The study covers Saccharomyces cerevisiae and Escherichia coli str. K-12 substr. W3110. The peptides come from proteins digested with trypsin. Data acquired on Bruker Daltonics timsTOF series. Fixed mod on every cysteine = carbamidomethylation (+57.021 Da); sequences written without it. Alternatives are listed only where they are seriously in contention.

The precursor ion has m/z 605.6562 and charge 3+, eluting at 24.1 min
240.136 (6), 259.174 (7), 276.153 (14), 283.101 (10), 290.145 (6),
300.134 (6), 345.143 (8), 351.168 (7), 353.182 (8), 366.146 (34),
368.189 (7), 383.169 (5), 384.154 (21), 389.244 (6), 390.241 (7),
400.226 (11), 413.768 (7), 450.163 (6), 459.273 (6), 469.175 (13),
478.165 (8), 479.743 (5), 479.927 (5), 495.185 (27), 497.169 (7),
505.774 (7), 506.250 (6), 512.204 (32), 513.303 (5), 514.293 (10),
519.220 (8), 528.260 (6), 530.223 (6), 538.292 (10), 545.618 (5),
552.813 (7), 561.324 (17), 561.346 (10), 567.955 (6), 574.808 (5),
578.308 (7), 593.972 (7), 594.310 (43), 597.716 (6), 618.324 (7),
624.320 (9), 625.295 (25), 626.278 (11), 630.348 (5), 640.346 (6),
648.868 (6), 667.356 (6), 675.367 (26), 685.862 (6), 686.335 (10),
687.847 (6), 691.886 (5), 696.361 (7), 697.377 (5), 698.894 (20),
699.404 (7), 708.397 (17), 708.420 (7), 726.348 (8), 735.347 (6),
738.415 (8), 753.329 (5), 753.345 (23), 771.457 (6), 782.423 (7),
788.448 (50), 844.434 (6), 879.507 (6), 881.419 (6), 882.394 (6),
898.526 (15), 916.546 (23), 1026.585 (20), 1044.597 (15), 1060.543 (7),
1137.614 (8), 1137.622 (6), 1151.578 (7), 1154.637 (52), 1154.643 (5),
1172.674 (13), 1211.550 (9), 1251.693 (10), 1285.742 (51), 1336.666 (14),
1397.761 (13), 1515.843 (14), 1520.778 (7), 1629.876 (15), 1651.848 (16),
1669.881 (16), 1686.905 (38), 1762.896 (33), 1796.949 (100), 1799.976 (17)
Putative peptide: QGNTELQQKLNTALEK
Conf.: 99%
PTMs: none | Formula: C76H131N23O28 | Monoisotopic mass: 1813.9534 Da | Precursor mass error: -3.6 ppm | Protein: Putative ABC transporter arginine-binding protein 2 (artI, P30859) | Species: Escherichia coli | Neutral mass: 1813.947 Da | Stretches of unproven order: T4-E5, T12-A13, E15-K16
Assignments:
* 1285.742 = y_11
* 788.448 = y_7
* 1686.905 = y_15
* 512.204 = b_5-H2O
* 675.367 = y_6
* 625.295 = b_6-H2O
* 916.546 = y_8
* 753.345 = b_7-H2O
* 384.154 = b_4-NH3
* 1026.585 = y_9-H2O
* 698.894 = y_12-H2O++
* 561.324 = y_5
* 1651.848 = b_15-NH3
* 1669.881 = y_15-NH3
* 898.526 = y_8-H2O
* 1629.876 = y_14
* 1044.597 = y_9
* 1515.843 = y_13
* 276.153 = y_2
* 1172.674 = y_10
* 1397.761 = y_12-NH3
* 626.278 = b_6-NH3
* 283.101 = b_3-NH3
* 514.293 = y_9-NH3++
* 345.143 = int NTE
* 881.419 = b_8-H2O
* 530.223 = b_5
* 300.134 = b_3
* 389.244 = y_3
* 882.394 = b_8-NH3
* 1154.643 = y_10-H2O
* 383.169 = b_4-H2O